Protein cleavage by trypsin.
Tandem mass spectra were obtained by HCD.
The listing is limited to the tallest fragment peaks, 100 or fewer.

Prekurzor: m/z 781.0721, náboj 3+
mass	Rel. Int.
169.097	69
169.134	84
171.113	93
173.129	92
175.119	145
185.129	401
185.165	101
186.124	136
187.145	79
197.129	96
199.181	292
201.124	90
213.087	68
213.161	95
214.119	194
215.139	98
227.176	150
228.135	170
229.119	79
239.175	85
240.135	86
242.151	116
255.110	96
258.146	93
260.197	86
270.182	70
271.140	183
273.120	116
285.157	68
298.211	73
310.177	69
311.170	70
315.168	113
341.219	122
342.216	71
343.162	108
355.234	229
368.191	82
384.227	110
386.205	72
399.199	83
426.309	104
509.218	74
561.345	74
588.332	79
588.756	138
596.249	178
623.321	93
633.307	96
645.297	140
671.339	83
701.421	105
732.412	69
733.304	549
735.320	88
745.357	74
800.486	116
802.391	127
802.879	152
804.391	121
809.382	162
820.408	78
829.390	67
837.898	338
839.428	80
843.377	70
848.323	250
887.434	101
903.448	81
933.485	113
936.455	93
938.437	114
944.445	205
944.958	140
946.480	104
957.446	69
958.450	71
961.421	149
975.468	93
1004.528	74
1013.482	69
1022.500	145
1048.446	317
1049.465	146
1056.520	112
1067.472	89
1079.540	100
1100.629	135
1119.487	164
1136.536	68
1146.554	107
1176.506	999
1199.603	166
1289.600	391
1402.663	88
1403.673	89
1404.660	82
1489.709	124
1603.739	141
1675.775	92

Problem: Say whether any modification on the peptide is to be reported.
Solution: Yes, this peptide carries carbamidomethylation on C20.

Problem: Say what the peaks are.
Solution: y1 +R (175.119), y4 +C[Carbamidomethyl]SS (509.218), y4²⁺ (255.110), y5 +S (596.249), y6 +H (733.304), y7 +D (848.323), y8 +I (961.421), y9 +S (1048.446), y10 +A (1119.487), y11 +G (1176.506), y11²⁺ (588.756), y12 +I (1289.600), y12²⁺ (645.297), y13 +L (1402.663), y14 +S (1489.709), y14²⁺ (745.357), y15 +N (1603.739), y15²⁺ (802.391), y16²⁺ +A (837.898), y17²⁺ +V (887.434), y18²⁺ +N (944.445), y20²⁺ +GV (1022.500), b2 +AL (185.129), b3 +L (298.211), b4 +G (355.234), y16-NH3²⁺ (829.390), y20-H2O²⁺ (1013.482), internal-LG (171.113), internal-SL-CO (173.129), internal-VN-CO (186.124), internal-LL-CO (199.181), internal-SL (201.124), internal-VN (214.119), internal-LL (227.176), internal-ID (229.119), internal-IGA (242.151), internal-LGV (270.182), internal-GVN (271.140), internal-ANS (273.120), internal-NVA (285.157), internal-NSL (315.168), internal-LGVN (384.227), internal-ANSL (386.205), internal-NVAN (399.199), y13 iso1 (1403.673)

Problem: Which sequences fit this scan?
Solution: ALLGVNVANSLIGASIDHSC[Carbamidomethyl]SSR
Assignment confidence: 99%
Other contenders: n/a